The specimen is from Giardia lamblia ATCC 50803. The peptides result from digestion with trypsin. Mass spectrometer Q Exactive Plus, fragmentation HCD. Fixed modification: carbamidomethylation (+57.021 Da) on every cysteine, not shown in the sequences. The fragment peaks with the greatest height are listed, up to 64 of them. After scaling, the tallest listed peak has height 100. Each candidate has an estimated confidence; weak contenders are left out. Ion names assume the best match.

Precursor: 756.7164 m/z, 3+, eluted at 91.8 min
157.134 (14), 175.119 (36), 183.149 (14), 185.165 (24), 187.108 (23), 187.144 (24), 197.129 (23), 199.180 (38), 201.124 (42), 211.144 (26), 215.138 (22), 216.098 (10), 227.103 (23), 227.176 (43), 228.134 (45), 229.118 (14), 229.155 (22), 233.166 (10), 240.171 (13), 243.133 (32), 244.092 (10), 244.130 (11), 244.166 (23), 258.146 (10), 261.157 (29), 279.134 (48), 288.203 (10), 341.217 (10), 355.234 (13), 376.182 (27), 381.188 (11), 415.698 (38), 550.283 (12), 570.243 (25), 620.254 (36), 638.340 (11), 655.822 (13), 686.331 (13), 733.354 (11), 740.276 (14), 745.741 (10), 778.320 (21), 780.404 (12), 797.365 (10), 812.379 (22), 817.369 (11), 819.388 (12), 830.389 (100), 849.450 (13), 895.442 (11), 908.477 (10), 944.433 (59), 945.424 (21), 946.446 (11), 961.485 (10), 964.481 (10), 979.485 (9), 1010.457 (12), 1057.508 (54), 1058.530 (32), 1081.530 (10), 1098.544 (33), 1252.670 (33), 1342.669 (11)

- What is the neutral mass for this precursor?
  2267.127 Da, where the mass equals 3 times (m/z − 1.00728).

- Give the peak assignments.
  - y3, 261.157
- y4, 376.182
- y6, 620.254
- y8, 830.389
- y8²⁺, 415.698
- y9, 944.433
- y10, 1057.508
- b2, 227.176
- b3, 355.234
- b6, 686.331
- b10, 1098.544
- y2-NH3, 187.108
- y3-NH3, 244.130
- y8-H2O, 812.379
- a2, 199.180
- int(ILN), 341.217
- int(PLDEN[+0.9840]), 570.243

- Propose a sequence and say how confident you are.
  LLQESDLQNGILNPLDEN[+0.9840]GGK
P(correct): 0.99

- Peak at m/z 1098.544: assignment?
  Identity of m/z 1098.544: b10 - the first 10 residues (LLQESDLQNG), charge 1+.

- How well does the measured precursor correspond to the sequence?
  Compared with the calculated m/z (756.7166), the error amounts to -0.3 ppm.

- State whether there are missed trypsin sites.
  There are none.

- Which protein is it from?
  Dipeptidyl peptidase 3 (GL50803_0033689, A8B3Q8, Giardia intestinalis), residues 450 to 470; the same sequence is also encoded elsewhere (other genes: 1).